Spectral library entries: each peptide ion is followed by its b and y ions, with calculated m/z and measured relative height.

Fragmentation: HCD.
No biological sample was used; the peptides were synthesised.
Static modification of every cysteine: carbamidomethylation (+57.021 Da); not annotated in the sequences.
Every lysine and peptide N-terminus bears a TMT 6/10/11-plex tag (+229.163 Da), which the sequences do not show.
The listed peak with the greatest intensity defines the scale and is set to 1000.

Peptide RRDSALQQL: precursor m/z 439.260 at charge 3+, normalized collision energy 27
- 132.102 / 180 (y1)
- 260.160 / 40 (y2)
- 271.690 / 20 (b2 2+)
- 329.203 / 60 (b3 2+)
- 372.719 / 30 (b4 2+)
- 408.238 / 100 (b5 2+)
- 464.780 / 270 (b6 2+)
- 528.809 / 1000 (b7 2+)
- 592.839 / 420 (b8 2+)

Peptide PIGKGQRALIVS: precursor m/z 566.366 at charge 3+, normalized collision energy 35
- 106.050 / 151 (y1)
- 205.118 / 394 (y2)
- 427.797 / 242 (b4 2+)
- 440.307 / 212 (b2)
- 456.308 / 91 (b5 2+)
- 497.328 / 30 (b3)
- 520.337 / 182 (b6 2+)
- 598.387 / 121 (b7 2+)
- 600.885 / 61 (y9 2+)
- 629.396 / 303 (y10 2+)
- 633.906 / 121 (b8 2+)
- 658.425 / 30 (y6)
- 685.938 / 182 (y11 2+)
- 690.448 / 727 (b9 2+)
- 746.990 / 1000 (b10 2+)
- 786.483 / 91 (y7)
- 796.524 / 182 (b11 2+)
- 843.505 / 91 (y8)

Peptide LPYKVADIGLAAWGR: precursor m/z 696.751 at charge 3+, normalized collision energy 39
- 175.119 / 200 (y1)
- 232.140 / 70 (y2)
- 343.254 / 1000 (b1)
- 418.220 / 50 (y3)
- 440.307 / 20 (b2)
- 480.818 / 220 (b4 2+)
- 489.257 / 60 (y4)
- 530.352 / 130 (b5 2+)
- 560.294 / 90 (y5)
- 565.871 / 100 (b6 2+)
- 603.370 / 30 (b3)
- 623.384 / 630 (b7 2+)
- 673.378 / 30 (y6)
- 679.926 / 70 (b8 2+)
- 708.437 / 280 (b9 2+)
- 730.399 / 150 (y7)
- 743.441 / 70 (y12 2+)
- 764.979 / 150 (b10 2+)
- 800.497 / 160 (b11 2+)
- 824.972 / 50 (y13 2+)
- 836.016 / 90 (b12 2+)
- 843.484 / 430 (y8)
- 873.499 / 800 (y14 2+)
- 957.566 / 20 (b14 2+)
- 958.510 / 80 (y9)
- 1029.548 / 100 (y10)
- 1128.616 / 60 (y11)

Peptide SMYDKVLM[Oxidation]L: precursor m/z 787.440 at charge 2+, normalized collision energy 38
- 279.137 / 50 (y2)
- 317.202 / 270 (b1)
- 392.221 / 10 (y3)
- 448.243 / 180 (b2)
- 542.299 / 520 (b5 2+)
- 591.833 / 880 (b6 2+)
- 611.306 / 100 (b3)
- 648.375 / 1000 (b7 2+)
- 721.893 / 110 (b8 2+)
- 726.333 / 670 (b4)
- 848.548 / 70 (y5)
- 963.575 / 10 (y6)
- 1083.591 / 50 (b5)
- 1126.638 / 20 (y7)
- 1182.659 / 20 (b6)
- 1295.743 / 20 (b7)

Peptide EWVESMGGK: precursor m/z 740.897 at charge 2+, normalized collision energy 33
- 359.213 / 1000 (b1)
- 376.276 / 160 (y1)
- 433.297 / 160 (y2)
- 490.319 / 440 (y3)
- 545.292 / 520 (b2)
- 621.359 / 180 (y4)
- 644.361 / 320 (b3)
- 708.391 / 400 (y5)
- 773.403 / 270 (b4)
- 837.434 / 320 (y6)
- 860.435 / 130 (b5)
- 936.502 / 180 (y7)
- 991.476 / 60 (b6)
- 1048.497 / 30 (b7)
- 1105.519 / 30 (b8)
- 1122.582 / 180 (y8)

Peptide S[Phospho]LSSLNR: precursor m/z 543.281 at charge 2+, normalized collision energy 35
- 175.119 / 1000 (y1)
- 289.162 / 150 (y2)
- 397.169 / 360 (b1)
- 402.246 / 130 (y3)
- 489.278 / 250 (y4)
- 510.253 / 40 (b2)
- 576.310 / 300 (y5)
- 597.285 / 40 (b3)
- 684.317 / 50 (b4)
- 689.394 / 380 (y6)
- 911.444 / 80 (b6)

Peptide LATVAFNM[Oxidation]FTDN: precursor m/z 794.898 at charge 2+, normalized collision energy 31
- 133.061 / 120 (y1)
- 248.088 / 110 (y2)
- 343.254 / 40 (b1)
- 349.135 / 90 (y3)
- 414.291 / 90 (b2)
- 496.204 / 80 (y4)
- 515.339 / 190 (b3)
- 614.407 / 500 (b4)
- 643.239 / 20 (y5)
- 685.445 / 1000 (b5)
- 757.282 / 20 (y6)
- 832.513 / 600 (b6)
- 946.556 / 520 (b7)
- 1093.591 / 310 (b8)
- 1240.660 / 140 (b9)
- 1341.707 / 30 (b10)

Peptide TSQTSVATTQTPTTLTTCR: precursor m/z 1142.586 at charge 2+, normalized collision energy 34
- 175.119 / 333 (y1)
- 331.218 / 667 (b1)
- 335.150 / 167 (y2)
- 418.250 / 333 (b2)
- 436.197 / 167 (y3)
- 537.245 / 333 (y4)
- 546.308 / 833 (b3)
- 647.356 / 667 (b4)
- 650.329 / 167 (y5)
- 734.388 / 1000 (b5)
- 751.377 / 167 (y6)
- 833.457 / 1000 (b6)
- 904.494 / 667 (b7)
- 949.477 / 1000 (y8)
- 1005.541 / 333 (b8)
- 1050.525 / 333 (y9)
- 1106.589 / 167 (b9)
- 1178.583 / 167 (y10)
- 1234.648 / 333 (b10)
- 1279.631 / 333 (y11)
- 1335.695 / 500 (b11)
- 1380.679 / 167 (y12)
- 1451.716 / 333 (y13)

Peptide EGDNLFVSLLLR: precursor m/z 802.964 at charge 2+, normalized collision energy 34
- 175.119 / 810 (y1)
- 288.203 / 100 (y2)
- 359.213 / 390 (b1)
- 401.287 / 70 (y3)
- 416.234 / 50 (b2)
- 531.261 / 1000 (b3)
- 601.403 / 80 (y5)
- 645.304 / 180 (b4)
- 700.472 / 80 (y6)
- 758.388 / 280 (b5)
- 847.540 / 150 (y7)
- 905.457 / 260 (b6)
- 1004.525 / 160 (b7)
- 1074.667 / 490 (y9)
- 1091.557 / 120 (b8)
- 1204.641 / 80 (b9)
- 1246.715 / 190 (y11)
- 1317.725 / 140 (b10)
- 1430.809 / 100 (b11)

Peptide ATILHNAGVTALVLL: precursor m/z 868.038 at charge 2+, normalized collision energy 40
- 245.186 / 30 (y2)
- 301.207 / 40 (b1)
- 402.255 / 90 (b2)
- 475.785 / 530 (b7 2+)
- 504.295 / 1000 (b8 2+)
- 515.339 / 230 (b3)
- 553.830 / 230 (b9 2+)
- 554.330 / 80 (y11 2+)
- 604.353 / 90 (b10 2+)
- 628.423 / 600 (b4)
- 629.423 / 90 (y6)
- 639.872 / 140 (b11 2+)
- 765.482 / 140 (b5)
- 879.525 / 50 (b6)
- 950.562 / 30 (b7)
- 1007.584 / 30 (b8)
- 1106.652 / 10 (b9)

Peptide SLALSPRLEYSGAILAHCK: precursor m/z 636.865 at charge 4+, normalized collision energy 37
- 225.127 / 10 (y3 3+)
- 317.202 / 100 (b1)
- 337.186 / 390 (y3 2+)
- 372.705 / 70 (y4 2+)
- 376.276 / 1000 (y1)
- 429.247 / 40 (y5 2+)
- 430.286 / 90 (b2)
- 477.800 / 40 (b7 2+)
- 501.323 / 180 (b3)
- 521.307 / 60 (y7 2+)
- 536.306 / 1000 (y2)
- 598.864 / 110 (b9 2+)
- 614.407 / 130 (b4)
- 673.365 / 340 (y3)
- 674.866 / 10 (y10 2+)
- 680.395 / 60 (b10 2+)
- 701.440 / 130 (b5)
- 723.911 / 80 (b11 2+)
- 743.419 / 60 (y18 3+)
- 744.402 / 250 (y4)
- 752.422 / 540 (b12 2+)
- 787.941 / 880 (b13 2+)
- 844.483 / 380 (b14 2+)
- 857.486 / 70 (y5)
- 901.025 / 120 (b15 2+)
- 936.543 / 50 (b16 2+)
- 1114.625 / 40 (y18 2+)
- 1503.837 / 30 (b12)
- 1574.874 / 50 (b13)
- 1687.958 / 20 (b14)

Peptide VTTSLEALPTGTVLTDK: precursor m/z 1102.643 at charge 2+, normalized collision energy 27
- 329.239 / 110 (b1)
- 376.276 / 370 (y1)
- 430.286 / 70 (b2)
- 491.303 / 60 (y2)
- 531.334 / 70 (b3)
- 592.350 / 90 (y3)
- 618.366 / 90 (b4)
- 705.434 / 70 (y4)
- 731.450 / 160 (b5)
- 804.503 / 30 (y5)
- 860.493 / 260 (b6)
- 931.530 / 390 (b7)
- 962.572 / 60 (y7)
- 1044.614 / 1000 (b8)
- 1063.620 / 30 (y8)
- 1160.672 / 990 (y9)
- 1242.714 / 40 (b10)
- 1273.756 / 150 (y10)
- 1344.794 / 120 (y11)
- 1473.836 / 100 (y12)
- 1499.852 / 30 (b13)
- 1586.920 / 40 (y13)
- 1829.010 / 50 (b16)
- 1876.048 / 30 (y16)

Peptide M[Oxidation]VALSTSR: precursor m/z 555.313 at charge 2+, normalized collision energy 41
- 175.119 / 1000 (y1)
- 262.151 / 210 (y2)
- 363.199 / 140 (y3)
- 377.206 / 150 (b1)
- 450.231 / 140 (y4)
- 476.274 / 130 (b2)
- 547.311 / 250 (b3)
- 563.315 / 160 (y5)
- 634.352 / 420 (y6)
- 660.395 / 110 (b4)
- 733.420 / 570 (y7)
- 747.427 / 50 (b5)
- 848.475 / 30 (b6)

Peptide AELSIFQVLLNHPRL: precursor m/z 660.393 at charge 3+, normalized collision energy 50
- 261.661 / 10 (y4 2+)
- 288.203 / 20 (y2)
- 301.207 / 200 (b1)
- 385.256 / 220 (y3)
- 430.250 / 670 (b2)
- 522.315 / 80 (y4)
- 543.334 / 500 (b3)
- 630.366 / 1000 (b4)
- 636.358 / 130 (y5)
- 743.450 / 310 (b5)
- 749.442 / 150 (y6)
- 862.526 / 110 (y7)
- 890.518 / 90 (b6)
- 961.594 / 40 (y8)
- 1018.577 / 30 (b7)